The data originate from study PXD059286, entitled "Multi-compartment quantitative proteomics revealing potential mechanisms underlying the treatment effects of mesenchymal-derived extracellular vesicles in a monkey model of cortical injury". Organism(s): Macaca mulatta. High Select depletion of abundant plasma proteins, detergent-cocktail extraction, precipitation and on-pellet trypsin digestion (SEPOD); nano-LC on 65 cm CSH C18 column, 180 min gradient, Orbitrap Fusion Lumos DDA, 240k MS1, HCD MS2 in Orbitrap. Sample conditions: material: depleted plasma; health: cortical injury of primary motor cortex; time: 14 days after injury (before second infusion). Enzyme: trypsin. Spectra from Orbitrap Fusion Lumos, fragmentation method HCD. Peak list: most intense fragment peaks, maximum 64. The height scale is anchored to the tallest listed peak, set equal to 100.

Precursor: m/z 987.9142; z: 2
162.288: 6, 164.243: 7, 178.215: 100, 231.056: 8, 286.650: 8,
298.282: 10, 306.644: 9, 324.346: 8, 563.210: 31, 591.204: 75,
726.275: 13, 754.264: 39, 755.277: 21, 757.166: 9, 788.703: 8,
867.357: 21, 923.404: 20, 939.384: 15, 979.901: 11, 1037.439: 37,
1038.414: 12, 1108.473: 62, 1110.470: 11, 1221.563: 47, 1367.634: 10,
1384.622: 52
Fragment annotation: a4+ (563.210), b4+ (591.204), a5+ (726.275), b5+ (754.264), b6+ (867.357), y8+ (923.404), y9+ (1037.439), y10+ (1108.473), y11+ (1221.563), y12+ (1384.622)
Best hit: C(pyrocam)YFHYLANGYNENNGR, probability 0.35; alternatively other, probability 0.65
Neutral mass: 1973.814 Da